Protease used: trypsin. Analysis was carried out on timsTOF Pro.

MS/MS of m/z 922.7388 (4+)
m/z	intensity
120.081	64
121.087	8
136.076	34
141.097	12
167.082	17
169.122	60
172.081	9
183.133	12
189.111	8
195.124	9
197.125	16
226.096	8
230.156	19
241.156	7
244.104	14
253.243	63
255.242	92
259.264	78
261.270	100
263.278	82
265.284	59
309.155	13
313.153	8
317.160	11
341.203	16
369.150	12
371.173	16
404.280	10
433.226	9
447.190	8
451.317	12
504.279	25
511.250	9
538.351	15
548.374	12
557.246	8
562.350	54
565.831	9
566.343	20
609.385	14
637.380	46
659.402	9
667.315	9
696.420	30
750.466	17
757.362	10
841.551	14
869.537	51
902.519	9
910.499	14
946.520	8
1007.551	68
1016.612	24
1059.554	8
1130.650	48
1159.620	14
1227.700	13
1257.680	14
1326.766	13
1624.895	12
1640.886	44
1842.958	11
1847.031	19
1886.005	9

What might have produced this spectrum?
#1 (+304.21)-VTGPPIFNPVANEVYLNFESSTPC(+57.02)LADK(+304.21): confident

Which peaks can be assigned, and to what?
120.081 = imm F, 136.076 = imm Y, 371.173 = int. PC(+57.02)L, 404.280 = b1, 451.317 = y1, 504.279 = y6 2+, 511.250 = int. PVANE, 562.350 = b3, 566.343 = y2, 637.380 = y3, 659.402 = b4, 750.466 = y4, 869.537 = b6, 910.499 = y5, 1007.551 = y6, 1016.612 = b7, 1130.650 = b8, 1227.700 = b9, 1326.766 = b10, 1640.886 = b13, 1886.005 = b15-NH3